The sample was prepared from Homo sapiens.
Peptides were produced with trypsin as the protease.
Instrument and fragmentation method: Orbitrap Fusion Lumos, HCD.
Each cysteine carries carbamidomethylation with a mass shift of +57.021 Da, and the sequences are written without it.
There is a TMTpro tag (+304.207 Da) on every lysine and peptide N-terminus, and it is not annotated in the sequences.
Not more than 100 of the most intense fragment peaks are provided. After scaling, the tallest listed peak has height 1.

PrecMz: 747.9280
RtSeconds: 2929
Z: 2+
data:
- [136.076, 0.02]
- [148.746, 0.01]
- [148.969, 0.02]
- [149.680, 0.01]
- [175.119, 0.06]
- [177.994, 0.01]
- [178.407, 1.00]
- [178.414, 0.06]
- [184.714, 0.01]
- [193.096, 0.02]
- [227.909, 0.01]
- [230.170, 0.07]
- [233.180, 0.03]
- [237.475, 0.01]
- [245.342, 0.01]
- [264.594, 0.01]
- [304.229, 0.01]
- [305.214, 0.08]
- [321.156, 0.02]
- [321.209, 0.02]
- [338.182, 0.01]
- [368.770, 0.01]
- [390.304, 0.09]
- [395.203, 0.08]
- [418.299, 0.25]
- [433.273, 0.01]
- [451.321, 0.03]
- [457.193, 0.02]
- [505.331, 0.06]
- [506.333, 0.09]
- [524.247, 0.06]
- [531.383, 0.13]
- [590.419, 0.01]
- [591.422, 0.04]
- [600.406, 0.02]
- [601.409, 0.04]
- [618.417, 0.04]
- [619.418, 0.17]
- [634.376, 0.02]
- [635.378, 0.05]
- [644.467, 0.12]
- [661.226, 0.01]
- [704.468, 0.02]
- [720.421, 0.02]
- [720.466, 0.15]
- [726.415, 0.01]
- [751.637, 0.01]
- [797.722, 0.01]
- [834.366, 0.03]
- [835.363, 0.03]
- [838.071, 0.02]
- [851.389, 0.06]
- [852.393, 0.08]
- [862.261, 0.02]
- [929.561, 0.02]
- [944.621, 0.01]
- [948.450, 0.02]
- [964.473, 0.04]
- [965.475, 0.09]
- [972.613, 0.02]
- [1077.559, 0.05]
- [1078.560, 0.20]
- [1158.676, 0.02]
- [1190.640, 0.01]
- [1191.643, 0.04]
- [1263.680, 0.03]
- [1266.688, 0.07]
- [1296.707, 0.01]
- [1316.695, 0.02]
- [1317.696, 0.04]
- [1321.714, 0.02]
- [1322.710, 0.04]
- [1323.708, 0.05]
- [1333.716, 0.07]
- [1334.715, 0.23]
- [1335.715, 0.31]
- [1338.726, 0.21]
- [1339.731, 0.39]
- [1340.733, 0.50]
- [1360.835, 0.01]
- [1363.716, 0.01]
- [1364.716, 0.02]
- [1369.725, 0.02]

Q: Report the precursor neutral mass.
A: 1493.841 Da. Working: subtract the proton mass 1.00728 from the m/z, then multiply by 2.

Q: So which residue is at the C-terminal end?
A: Arginine (R)

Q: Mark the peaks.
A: 418.299 b1; 531.383 b2; 644.467 b3; 390.304 a1; 395.203 y3; 305.214 cleaved tag; 851.389 y7; 175.119 y1; 524.247 y4; 1077.559 y9; 964.473 y8; 834.366 y7-NH3; 136.076 imm. Y; 321.156 y2-NH3; 338.182 y2

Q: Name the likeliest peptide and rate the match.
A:
#1 IILPTEEGYR (very strong)

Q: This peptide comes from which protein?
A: rRNA N(6)-adenosine-methyltransferase ZCCHC4 (ZCCHC4, Q9H5U6), residues 369 to 378.